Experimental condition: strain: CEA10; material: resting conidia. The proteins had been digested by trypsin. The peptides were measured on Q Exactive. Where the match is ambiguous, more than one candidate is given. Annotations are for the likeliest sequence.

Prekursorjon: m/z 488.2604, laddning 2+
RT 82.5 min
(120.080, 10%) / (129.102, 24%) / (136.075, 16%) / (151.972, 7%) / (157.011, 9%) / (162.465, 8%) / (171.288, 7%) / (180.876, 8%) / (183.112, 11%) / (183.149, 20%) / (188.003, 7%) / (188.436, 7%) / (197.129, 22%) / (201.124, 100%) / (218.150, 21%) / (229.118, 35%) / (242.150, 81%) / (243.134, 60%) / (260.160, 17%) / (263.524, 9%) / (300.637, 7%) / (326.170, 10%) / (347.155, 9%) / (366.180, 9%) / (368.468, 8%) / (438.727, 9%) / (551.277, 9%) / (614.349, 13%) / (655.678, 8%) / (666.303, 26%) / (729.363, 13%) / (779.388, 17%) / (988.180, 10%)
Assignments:
mz,ion
218.15,y(2) +AK
551.28,y(5) +AFD
666.30,y(6) +D
779.39,y(7) +I
438.73,y(8)^2+ +P
197.13,b(2) +VP
129.10,y(1)-H2O
201.12,y(2)-NH3
326.17,int. PID
120.08,Imm-F
Candidates, best first:
- VPIDAFDAK (0.99)
PTMs: none
Chemical formula: C45H70N10O14
Calculated monoisotopic mass: 974.5073 Da
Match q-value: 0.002
From protein: Probable dipeptidyl peptidase 4 (dpp4, Q4WPH9)
Position in protein: 273-281
Termini: one end was not made by the enzyme